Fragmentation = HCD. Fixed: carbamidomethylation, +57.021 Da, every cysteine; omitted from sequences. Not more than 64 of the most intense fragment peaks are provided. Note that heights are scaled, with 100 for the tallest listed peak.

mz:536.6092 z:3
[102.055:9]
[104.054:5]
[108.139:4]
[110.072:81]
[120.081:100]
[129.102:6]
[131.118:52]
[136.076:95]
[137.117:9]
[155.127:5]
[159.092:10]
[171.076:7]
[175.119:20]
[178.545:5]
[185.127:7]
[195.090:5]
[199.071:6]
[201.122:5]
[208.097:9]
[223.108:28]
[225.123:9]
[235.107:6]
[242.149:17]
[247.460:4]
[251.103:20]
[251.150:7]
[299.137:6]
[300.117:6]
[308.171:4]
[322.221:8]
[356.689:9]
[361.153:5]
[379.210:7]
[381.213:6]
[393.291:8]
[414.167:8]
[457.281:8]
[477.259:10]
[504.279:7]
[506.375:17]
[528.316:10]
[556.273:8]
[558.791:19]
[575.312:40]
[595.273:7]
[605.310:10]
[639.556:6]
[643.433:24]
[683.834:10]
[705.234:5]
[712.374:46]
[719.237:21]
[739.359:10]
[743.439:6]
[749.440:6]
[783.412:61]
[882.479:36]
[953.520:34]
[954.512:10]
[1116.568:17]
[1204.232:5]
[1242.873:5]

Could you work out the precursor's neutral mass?
By the relation M = (m/z − 1.00728) × 3, M is 1606.806 Da.

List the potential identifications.
1) LQSYYAVAHAVTER: 99%

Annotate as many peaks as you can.
102.055 (imm. E); 110.072 (imm. H); 136.076 (imm. Y); 175.119 (y1); 201.122 (VT internal); 223.108 (SY-CO internal); 225.123 (b2-NH3); 235.107 (YA internal); 242.149 (b2); 251.103 (SY internal); 308.171 (VAH internal); 356.689 (y6²⁺); 379.210 (AVAH internal); 414.167 (SYY internal); 477.259 (y9²⁺); 504.279 (y4); 558.791 (y10²⁺); 575.312 (y5); 683.834 (y12²⁺); 712.374 (y6); 739.359 (y13-NH3²⁺); 783.412 (y7); 882.479 (y8); 953.520 (y9); 1116.568 (y10)

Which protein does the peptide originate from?
SWI/SNF-related matrix-associated actin-dependent regulator of chromatin subfamily A member 4 (SMARCA4, P51532), residues 728 to 741.

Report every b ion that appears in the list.
b2.